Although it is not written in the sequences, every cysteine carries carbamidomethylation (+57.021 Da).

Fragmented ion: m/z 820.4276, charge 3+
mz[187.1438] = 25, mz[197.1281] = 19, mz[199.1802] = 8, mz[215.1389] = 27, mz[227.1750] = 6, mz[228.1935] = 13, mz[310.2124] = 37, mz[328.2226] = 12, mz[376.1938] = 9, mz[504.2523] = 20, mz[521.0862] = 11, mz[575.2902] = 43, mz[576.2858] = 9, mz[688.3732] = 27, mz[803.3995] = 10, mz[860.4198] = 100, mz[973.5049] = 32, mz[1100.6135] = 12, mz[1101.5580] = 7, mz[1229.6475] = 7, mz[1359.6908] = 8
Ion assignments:
a2	187.14
b2-H2O	197.13
internal II-CO	199.18
b2	215.14
internal II	227.18
b3-H2O	310.21
b3	328.22
y3	376.19
y4	504.25
y5	575.29
y6	688.37
y7	803.40
y8	860.42
y9	973.50
b10	1100.61
y10	1101.56
Peptide matches:
1) ITIISTDKEVEEQIGDIAQSNR (prob. 0.99)
Elemental formula: C103H175N29O40
Monoisotopic mass: 2458.2551 Da
Mass error: +2.4 ppm
Bonds covered: 11 of 21
Protein's organism: Caulobacter vibrioides
Measured neutral mass: 2458.261 Da
Order taken from the database: I1-T2, I4-V10, S20-R22

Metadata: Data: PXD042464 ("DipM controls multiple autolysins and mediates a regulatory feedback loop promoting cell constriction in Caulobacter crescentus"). The specimen is from Caulobacter vibrioides. Sample conditions: strain: NA1000 derivative; material: cells; extract: anti-FLAG co-immunoprecipitation after formaldehyde crosslinking. Digestion: trypsin. Instrument: Q Exactive Plus (fragmentation by HCD).